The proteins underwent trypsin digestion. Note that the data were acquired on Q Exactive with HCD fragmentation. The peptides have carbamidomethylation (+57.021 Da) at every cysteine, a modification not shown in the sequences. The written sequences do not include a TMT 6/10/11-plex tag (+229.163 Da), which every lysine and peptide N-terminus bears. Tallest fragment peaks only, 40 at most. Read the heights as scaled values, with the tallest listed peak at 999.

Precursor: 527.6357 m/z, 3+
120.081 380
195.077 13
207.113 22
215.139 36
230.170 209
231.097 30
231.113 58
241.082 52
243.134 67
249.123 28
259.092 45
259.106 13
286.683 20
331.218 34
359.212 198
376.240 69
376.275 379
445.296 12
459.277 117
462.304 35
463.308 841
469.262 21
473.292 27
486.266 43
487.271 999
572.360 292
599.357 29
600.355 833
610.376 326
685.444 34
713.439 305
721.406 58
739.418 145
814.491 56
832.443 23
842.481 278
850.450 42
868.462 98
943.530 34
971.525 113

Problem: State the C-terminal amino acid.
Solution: Lysine [K].

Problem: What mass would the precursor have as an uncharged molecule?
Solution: Neutral mass: 1579.885 Da; formula: (m/z − 1.00728) × 3.

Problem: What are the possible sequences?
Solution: EQILEEFSK
Chance of being right: 0.99

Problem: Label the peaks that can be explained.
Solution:
120.081 → imm(F)
215.139 → int. LE-CO
230.170 → intact tag
231.097 → int. EE-CO
241.082 → int. EE-H2O
243.134 → int. LE
259.092 → int. EE
331.218 → a1
359.212 → b1
376.275 → y1
445.296 → y2-H2O
459.277 → a2
463.308 → y2
469.262 → b2-H2O
487.271 → b2
572.360 → a3
600.355 → b3
610.376 → y3
685.444 → a4
713.439 → b4
721.406 → y4-H2O
739.418 → y4
814.491 → a5
842.481 → b5
850.450 → y5-H2O
868.462 → y5
943.530 → a6
971.525 → b6

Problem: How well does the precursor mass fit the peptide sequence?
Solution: The theoretical value, m/z 527.6360, yields a relative error of -0.7 ppm.